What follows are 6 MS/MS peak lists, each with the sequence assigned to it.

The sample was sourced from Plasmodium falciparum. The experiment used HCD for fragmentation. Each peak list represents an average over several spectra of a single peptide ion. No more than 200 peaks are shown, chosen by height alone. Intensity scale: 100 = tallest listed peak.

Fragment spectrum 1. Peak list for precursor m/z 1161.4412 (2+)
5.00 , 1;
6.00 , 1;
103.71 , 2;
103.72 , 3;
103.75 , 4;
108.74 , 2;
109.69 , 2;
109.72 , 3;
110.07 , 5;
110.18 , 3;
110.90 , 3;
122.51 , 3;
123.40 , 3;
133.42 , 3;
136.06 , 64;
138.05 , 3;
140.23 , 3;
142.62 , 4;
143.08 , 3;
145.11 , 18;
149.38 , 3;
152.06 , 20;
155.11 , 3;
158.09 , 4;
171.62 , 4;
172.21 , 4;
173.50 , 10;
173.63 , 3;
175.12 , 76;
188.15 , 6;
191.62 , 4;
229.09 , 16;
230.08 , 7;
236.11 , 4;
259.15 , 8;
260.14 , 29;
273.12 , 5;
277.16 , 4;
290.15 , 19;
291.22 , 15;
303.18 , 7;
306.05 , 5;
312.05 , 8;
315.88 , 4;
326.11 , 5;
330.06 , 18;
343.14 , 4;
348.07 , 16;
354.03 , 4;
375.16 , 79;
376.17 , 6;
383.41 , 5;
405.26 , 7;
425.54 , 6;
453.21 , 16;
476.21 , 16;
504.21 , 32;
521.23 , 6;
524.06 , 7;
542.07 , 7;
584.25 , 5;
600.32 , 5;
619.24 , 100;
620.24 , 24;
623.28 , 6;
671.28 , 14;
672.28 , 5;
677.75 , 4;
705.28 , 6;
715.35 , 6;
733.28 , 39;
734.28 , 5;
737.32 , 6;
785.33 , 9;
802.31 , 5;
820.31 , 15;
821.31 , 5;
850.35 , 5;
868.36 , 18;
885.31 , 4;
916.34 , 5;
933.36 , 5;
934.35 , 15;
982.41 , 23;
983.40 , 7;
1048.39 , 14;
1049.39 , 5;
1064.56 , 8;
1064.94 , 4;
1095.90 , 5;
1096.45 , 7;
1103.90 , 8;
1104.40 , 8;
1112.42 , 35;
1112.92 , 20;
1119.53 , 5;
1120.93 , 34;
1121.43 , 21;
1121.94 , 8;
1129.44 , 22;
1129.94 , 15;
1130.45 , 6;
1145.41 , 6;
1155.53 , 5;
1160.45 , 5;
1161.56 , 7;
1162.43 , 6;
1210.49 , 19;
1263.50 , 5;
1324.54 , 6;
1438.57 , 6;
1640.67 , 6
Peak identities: y1 175.12 | y2 290.15 | y3 453.21 | y4 584.25 | y5 671.28 | y6 785.33 | b1 260.14 | b2 375.16 | b3 504.21 | b4 619.24 | b5 733.28 | b6 820.31 | b7 934.35 | b8 1048.39 | y1-NH3 158.09 | y2-NH3 273.12 | y7-CH4SO 868.36 | y8-CH4SO 982.41 | y9-CH4SO 1096.45 | y10-CH4SO 1210.49 | y11-CH4SO 1324.54 | y12-CH4SO 1438.57 | b6-H2O 802.31 | b7-H2O 916.34 | b9-NH3 1145.41 | a3 476.21 | a5 705.28 | prec-CH4SO^2 1129.44 | int NN 229.09 | int DN 230.08 | int NNN 343.14 | whole tag 145.11 | b2 M+1 376.17 | b4 M+1 620.24 | y5 M+1 672.28 | b5 M+1 734.28 | b6 M+1 821.31 | y8-CH4SO M+1 983.40 | b8 M+1 1049.39 | prec-CH4SO^2 M+1 1129.94 | prec-CH4SO^2 M+2 1130.45
First choice: [+144.1021]-DDEDNSNNNNNM[+15.9949]NSMYDR, probability 0.99

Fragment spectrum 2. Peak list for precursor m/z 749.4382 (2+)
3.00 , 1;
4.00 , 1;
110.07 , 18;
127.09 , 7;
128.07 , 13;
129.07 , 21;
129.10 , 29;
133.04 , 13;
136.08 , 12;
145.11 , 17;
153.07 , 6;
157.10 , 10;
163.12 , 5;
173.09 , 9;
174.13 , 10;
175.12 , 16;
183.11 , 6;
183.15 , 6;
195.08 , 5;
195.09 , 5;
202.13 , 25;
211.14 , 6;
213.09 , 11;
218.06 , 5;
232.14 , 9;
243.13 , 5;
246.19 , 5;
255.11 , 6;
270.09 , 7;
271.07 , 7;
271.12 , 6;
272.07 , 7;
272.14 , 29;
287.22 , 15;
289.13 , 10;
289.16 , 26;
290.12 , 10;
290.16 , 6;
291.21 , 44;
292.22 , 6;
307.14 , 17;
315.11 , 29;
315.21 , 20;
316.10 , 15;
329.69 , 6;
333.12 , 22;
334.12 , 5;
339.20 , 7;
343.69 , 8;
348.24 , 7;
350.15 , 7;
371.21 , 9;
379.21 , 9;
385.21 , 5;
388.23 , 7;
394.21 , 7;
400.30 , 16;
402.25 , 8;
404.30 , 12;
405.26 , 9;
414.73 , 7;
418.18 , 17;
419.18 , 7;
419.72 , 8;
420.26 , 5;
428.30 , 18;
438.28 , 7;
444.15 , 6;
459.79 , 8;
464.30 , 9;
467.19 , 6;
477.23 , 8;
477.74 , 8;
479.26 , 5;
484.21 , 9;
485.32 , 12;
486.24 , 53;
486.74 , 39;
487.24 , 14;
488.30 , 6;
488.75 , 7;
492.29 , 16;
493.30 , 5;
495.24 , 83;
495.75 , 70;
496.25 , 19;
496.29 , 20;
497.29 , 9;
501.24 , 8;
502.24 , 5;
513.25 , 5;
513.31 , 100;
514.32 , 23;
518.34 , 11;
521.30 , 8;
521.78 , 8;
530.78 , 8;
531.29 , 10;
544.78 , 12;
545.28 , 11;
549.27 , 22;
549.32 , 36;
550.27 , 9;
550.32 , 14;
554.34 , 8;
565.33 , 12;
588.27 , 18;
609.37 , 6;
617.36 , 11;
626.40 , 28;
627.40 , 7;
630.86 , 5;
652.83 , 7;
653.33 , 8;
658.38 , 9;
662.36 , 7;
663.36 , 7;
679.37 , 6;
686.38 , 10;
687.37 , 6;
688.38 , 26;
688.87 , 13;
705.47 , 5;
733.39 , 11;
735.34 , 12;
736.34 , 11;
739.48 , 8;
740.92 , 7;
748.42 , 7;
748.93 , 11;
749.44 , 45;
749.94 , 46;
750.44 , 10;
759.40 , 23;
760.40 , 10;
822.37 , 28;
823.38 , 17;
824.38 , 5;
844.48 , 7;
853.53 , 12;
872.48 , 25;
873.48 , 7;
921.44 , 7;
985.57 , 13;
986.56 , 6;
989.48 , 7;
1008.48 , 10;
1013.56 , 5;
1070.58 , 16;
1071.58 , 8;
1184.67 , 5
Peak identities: y1 175.12 | y4 513.31 | y5 626.40 | y6 739.48 | y7 853.53 | y8 1013.56 | y9 1070.58 | b1 202.13 | b2 315.21 | b3 428.30 | b4 485.32 | b6 759.40 | b7 872.48 | b8 985.57 | y4-NH3 496.29 | y5-NH3 609.37 | a1 174.13 | a2 287.22 | a3 400.30 | a7 844.48 | prec-NH3^2 740.92 | prec^2 749.44 | int PLQ 339.20 | int C[+57.0215]NII 501.24 | C(cam) immonium 133.04 | whole tag 145.11 | y4-NH3 M+1 497.29 | int C[+57.0215]NII M+1 502.24 | y4 M+1 514.32 | y5 M+1 627.40 | prec^2 M+1 749.94 | prec^2 M+2 750.44 | b6 M+1 760.40 | b7 M+1 873.48 | b8 M+1 986.56 | y9 M+1 1071.58
First choice: [+144.1021]-GLLGC[+57.0215]NIIPLQR, probability 0.99

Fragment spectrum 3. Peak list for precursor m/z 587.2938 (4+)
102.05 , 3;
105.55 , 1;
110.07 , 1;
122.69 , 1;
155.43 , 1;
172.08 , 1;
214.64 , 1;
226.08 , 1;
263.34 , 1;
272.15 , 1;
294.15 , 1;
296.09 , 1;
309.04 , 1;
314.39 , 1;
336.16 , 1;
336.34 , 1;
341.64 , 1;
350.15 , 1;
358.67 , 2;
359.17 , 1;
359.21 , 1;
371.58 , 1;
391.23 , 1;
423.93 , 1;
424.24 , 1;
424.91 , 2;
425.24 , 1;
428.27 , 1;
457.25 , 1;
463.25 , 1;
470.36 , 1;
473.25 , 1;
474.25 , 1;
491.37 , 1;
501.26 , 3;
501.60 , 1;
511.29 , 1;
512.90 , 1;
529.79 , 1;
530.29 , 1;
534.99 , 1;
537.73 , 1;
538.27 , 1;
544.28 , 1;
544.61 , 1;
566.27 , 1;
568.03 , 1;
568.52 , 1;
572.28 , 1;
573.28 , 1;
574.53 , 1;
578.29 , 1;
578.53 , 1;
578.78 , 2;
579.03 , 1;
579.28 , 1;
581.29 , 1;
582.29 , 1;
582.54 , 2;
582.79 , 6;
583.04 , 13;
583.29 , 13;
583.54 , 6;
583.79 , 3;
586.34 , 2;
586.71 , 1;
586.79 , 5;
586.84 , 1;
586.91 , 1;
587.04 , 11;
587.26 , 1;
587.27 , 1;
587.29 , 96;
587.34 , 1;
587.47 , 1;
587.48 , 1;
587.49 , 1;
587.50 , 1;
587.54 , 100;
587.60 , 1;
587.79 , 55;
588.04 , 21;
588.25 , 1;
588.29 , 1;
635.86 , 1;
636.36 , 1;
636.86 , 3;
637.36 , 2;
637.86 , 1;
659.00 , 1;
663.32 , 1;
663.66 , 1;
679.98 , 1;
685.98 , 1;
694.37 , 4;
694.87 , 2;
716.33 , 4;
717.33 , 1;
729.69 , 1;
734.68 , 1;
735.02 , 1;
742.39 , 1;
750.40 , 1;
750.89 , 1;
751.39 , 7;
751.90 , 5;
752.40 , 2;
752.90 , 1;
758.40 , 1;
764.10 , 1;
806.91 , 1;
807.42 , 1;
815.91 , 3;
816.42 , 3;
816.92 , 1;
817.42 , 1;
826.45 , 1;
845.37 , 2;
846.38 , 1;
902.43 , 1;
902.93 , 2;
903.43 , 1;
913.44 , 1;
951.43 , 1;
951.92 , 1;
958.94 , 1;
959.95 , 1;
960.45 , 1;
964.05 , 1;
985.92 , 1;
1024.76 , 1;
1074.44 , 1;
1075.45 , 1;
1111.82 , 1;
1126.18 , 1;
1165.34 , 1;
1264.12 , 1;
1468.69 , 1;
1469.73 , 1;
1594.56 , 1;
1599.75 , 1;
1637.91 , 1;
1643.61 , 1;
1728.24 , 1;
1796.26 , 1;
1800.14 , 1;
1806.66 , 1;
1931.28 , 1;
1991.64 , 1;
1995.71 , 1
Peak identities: y2 428.27 | y2^2 214.64 | y3^2 272.15 | y6^2 529.79 | y7^3 391.23 | y8^2 636.86 | y8^3 424.91 | y9^2 694.37 | y9^3 463.25 | y10^2 751.39 | y10^3 501.26 | y11^2 815.91 | y11^3 544.28 | y14^3 663.32 | b3 473.25 | b5 716.33 | b6 845.37 | b8 1074.44 | b13^2 902.43 | b14^2 959.95 | b15^3 685.98 | y10-H2O^2 742.39 | y11-H2O^2 806.91 | b14-NH3^2 951.43 | prec-H2O^4 582.79 | prec-NH3^4 583.04 | prec^4 587.29 | E immonium 102.05 | H immonium 110.07 | y8^3 M+1 425.24 | b3 M+1 474.25 | y10^3 M+1 501.60 | y6^2 M+1 530.29 | y11^3 M+1 544.61 | prec-NH3^4 M+1 583.29 | prec-NH3^4 M+2 583.54 | prec-NH3^4 M+3 583.79 | y8^2 M+1 637.36 | y8^2 M+2 637.86 | y14^3 M+1 663.66 | y9^2 M+1 694.87 | b5 M+1 717.33 | y10^2 M+1 751.90 | y10^2 M+2 752.40 | y10^2 M+3 752.90 | y11-H2O^2 M+1 807.42 | y11^2 M+1 816.42 | y11^2 M+2 816.92 | y11^2 M+3 817.42 | b6 M+1 846.38 | b13^2 M+1 902.93 | b13^2 M+2 903.43 | b14-NH3^2 M+1 951.92 | b14^2 M+1 960.45 | b8 M+1 1075.45
First choice: [+144.1021]-DVNNEENDTIK[+144.1021]QDDHK[+144.1021], probability 0.99

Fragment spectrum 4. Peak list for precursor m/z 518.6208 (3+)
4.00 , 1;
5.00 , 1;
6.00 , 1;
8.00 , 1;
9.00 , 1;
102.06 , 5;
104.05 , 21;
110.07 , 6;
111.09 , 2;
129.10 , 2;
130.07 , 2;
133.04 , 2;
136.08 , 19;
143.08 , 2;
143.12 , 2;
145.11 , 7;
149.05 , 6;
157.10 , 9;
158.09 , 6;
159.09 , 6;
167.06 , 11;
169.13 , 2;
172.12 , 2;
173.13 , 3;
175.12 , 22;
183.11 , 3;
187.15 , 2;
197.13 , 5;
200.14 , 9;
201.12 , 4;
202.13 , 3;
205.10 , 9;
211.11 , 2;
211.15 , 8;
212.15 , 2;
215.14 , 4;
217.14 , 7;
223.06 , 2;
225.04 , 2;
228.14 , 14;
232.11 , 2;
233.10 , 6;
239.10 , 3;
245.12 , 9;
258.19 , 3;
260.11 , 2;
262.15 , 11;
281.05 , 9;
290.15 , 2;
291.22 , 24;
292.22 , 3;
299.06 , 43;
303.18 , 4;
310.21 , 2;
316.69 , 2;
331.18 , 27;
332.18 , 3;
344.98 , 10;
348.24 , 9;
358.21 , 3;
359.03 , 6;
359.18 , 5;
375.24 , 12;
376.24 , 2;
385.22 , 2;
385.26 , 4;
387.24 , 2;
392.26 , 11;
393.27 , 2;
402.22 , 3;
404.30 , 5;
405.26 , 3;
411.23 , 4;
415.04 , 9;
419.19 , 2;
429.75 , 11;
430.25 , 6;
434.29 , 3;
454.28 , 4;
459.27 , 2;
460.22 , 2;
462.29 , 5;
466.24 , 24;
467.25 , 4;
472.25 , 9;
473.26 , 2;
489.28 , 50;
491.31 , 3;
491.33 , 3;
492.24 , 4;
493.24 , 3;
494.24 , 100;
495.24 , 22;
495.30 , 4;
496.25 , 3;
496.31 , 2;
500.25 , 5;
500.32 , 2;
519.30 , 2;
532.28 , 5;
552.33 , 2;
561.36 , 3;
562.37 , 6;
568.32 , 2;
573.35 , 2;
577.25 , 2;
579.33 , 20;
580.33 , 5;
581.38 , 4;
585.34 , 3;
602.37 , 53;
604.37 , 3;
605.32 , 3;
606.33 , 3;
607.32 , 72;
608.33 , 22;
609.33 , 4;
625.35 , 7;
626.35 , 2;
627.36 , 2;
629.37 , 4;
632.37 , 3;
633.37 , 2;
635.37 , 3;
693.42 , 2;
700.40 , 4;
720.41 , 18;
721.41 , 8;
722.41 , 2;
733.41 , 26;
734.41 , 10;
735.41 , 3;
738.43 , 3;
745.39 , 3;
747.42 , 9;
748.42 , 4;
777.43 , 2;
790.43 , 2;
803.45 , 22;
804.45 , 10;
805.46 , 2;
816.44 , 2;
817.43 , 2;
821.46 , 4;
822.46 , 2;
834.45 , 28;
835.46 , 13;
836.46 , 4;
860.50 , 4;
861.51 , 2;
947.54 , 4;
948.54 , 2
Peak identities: y1 175.12 | y2 262.15 | y3 375.24 | y4 489.28 | y5 602.37 | y6 733.41 | y7 834.45 | y8 947.54 | b1 202.13 | b2 331.18 | b3 494.24 | b4 607.32 | b5 720.41 | b6 821.46 | y1-NH3 158.09 | y2-NH3 245.12 | y3-NH3 358.21 | y4-NH3 472.25 | y5-NH3 585.34 | y7-H2O 816.44 | y7-NH3 817.43 | b6-H2O 803.45 | a2 303.18 | a3 466.24 | a4 579.33 | prec^2 777.43 | int IS-CO 173.13 | int IS-H2O 183.11 | int LT-CO 187.15 | int LT-H2O 197.13 | int LN-CO 200.14 | int IS 201.12 | int TM-CO 205.10 | int LT 215.14 | int LN 228.14 | int TM 233.10 | int MLN 359.18 | int ILTM 459.27 | int TMLN 460.22 | E immonium 102.06 | M immonium 104.05 | Y immonium 136.08 | whole tag 145.11 | b2 M+1 332.18 | y3 M+1 376.24 | a3 M+1 467.25 | y4-NH3 M+1 473.26 | b3 M+1 495.24 | b3 M+2 496.25 | a4 M+1 580.33 | b4 M+1 608.33 | b4 M+2 609.33 | b5 M+1 721.41 | b5 M+2 722.41 | y6 M+1 734.41 | y6 M+2 735.41 | b6-H2O M+1 804.45 | b6-H2O M+2 805.46 | b6 M+1 822.46 | y7 M+1 835.46 | y7 M+2 836.46 | y8 M+1 948.54
First choice: [+144.1021]-GEYILTMLNISR, probability 0.99

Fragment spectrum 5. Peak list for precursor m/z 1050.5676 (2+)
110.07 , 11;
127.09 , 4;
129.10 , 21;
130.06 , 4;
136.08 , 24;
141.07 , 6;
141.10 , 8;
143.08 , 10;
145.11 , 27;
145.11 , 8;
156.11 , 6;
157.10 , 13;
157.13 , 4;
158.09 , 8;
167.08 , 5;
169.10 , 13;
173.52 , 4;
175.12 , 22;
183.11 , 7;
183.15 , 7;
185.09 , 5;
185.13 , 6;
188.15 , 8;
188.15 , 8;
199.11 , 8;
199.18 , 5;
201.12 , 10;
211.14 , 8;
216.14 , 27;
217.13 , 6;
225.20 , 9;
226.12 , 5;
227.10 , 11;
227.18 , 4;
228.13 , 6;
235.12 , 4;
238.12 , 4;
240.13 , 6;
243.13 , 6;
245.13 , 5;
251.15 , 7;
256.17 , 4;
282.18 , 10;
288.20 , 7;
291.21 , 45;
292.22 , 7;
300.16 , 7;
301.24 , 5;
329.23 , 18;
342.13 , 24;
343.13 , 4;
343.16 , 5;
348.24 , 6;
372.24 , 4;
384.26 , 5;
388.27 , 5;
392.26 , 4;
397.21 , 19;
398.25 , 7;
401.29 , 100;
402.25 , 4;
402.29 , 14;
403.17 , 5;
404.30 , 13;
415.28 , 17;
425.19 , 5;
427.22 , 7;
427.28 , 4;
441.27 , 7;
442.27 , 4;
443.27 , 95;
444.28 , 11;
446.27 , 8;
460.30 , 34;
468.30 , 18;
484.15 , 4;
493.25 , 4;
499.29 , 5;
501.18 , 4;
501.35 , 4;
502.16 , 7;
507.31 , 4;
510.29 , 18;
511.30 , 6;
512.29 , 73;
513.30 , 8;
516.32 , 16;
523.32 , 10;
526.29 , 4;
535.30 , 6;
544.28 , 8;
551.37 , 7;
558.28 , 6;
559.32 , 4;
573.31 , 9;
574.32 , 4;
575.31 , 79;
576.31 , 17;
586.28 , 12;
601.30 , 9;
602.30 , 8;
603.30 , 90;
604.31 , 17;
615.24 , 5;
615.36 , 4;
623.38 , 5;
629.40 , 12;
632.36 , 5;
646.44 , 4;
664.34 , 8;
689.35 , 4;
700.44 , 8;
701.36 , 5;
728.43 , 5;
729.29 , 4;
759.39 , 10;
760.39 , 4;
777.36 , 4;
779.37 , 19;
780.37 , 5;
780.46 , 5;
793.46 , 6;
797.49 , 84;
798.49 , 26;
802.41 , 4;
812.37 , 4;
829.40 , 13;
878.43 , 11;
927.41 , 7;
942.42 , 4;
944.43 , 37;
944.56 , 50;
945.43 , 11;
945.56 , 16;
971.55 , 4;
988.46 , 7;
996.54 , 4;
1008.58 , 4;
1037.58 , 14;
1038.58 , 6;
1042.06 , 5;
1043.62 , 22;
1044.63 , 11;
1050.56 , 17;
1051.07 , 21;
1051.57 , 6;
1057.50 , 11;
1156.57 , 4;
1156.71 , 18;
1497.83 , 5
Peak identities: y1 175.12 | y2 288.20 | y3 401.29 | y4 516.32 | y5 629.40 | y6 700.44 | y7 797.49 | y8 944.56 | y9 1043.62 | y10 1156.71 | y13 1497.83 | b1 216.14 | b2 329.23 | b3 443.27 | b4 603.30 | b6 829.40 | b7 944.43 | b8 1057.50 | b9 1156.57 | y1-NH3 158.09 | y3-NH3 384.26 | y4-NH3 499.29 | y7-NH3 780.46 | b4-NH3 586.28 | b6-NH3 812.37 | b7-NH3 927.41 | a1 188.15 | a2 301.24 | a3 415.28 | a4 575.31 | prec-NH3^2 1042.06 | prec^2 1050.56 | int PA-CO 141.10 | int AL-CO 157.13 | int PA 169.10 | int AL 185.13 | int PE-CO 199.11 | int IL-CO 199.18 | int FP-CO 217.13 | int PE 227.10 | int IL 227.18 | int IN 228.13 | int FP 245.13 | int PAL 282.18 | int ALD 300.16 | int PED 342.13 | int PALD 397.21 | int NC[+57.0215]PE 501.18 | int C[+57.0215]PED 502.16 | int PALDI 510.29 | int PALDIL 623.38 | int PEDIVF 701.36 | whole tag 145.11 | int PED M+1 343.13 | y3 M+1 402.29 | b3 M+1 444.28 | int PALDI M+1 511.30 | a4 M+1 576.31 | b4 M+1 604.31 | y7 M+1 798.49 | b7 M+1 945.43 | y8 M+1 945.56 | y9 M+1 1044.63 | prec^2 M+1 1051.07 | prec^2 M+2 1051.57
First choice: [+144.1021]-AINC[+57.0215]PEDIVFPALDILR, probability 0.99

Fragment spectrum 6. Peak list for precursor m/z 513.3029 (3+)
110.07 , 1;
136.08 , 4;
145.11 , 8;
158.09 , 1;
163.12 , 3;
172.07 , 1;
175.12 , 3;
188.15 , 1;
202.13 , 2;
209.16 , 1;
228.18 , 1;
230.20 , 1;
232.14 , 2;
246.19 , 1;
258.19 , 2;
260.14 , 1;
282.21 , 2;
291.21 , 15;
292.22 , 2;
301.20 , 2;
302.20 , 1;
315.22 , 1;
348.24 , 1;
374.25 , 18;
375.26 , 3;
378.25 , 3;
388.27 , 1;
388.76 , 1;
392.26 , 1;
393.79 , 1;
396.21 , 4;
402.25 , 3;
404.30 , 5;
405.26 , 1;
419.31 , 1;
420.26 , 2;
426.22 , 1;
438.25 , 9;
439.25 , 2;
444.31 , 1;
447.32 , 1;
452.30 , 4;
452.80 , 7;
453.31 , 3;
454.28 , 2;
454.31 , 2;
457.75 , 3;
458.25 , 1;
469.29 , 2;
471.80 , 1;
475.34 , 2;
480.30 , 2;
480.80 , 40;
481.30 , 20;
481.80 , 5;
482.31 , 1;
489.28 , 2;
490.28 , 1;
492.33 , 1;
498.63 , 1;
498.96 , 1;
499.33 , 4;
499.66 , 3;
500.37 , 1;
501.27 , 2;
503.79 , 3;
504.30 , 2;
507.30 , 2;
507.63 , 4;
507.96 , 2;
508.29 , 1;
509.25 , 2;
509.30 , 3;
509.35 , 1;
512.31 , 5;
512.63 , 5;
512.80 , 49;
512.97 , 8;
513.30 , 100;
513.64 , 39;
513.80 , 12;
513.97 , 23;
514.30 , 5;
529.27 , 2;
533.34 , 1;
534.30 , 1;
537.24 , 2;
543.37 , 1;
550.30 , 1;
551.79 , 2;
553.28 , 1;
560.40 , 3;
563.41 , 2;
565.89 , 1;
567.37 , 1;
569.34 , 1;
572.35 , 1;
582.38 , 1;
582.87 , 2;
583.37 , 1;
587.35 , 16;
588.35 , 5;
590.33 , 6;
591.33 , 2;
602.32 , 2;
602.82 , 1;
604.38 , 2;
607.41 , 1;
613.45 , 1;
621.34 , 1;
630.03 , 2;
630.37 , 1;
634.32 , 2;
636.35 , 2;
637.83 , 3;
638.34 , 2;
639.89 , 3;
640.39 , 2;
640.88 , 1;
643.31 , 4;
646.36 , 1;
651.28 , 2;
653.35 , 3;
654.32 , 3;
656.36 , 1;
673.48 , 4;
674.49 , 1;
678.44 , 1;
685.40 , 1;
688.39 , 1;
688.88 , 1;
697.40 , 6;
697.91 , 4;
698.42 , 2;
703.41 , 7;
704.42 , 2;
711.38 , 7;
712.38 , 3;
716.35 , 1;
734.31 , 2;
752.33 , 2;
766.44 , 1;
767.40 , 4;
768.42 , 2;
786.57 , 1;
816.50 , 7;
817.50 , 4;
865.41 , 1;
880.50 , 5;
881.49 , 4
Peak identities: y1 175.12 | y2 447.32 | y3 560.40 | y4 673.48 | y5 786.57 | y5^2 393.79 | y6^2 444.31 | y8^2 582.87 | y9^2 639.89 | b1 260.14 | b3 537.24 | b4 651.28 | b5 752.33 | b6 865.41 | y1-NH3 158.09 | y3-NH3 543.37 | y7-H2O^2 492.33 | a1 232.14 | a3 509.25 | prec-H2O^3 507.30 | prec-NH3^3 507.63 | prec^3 513.30 | Y immonium 136.08 | whole tag 145.11 | prec-NH3^3 M+1 507.96 | prec-NH3^3 M+2 508.29 | prec^3 M+1 513.64 | prec^3 M+2 513.97 | prec^3 M+3 514.30 | y8^2 M+1 583.37 | y9^2 M+1 640.39 | y9^2 M+2 640.88 | y4 M+1 674.49
First choice: [+144.1021]-DNYNTLILK[+144.1021]R, probability 0.90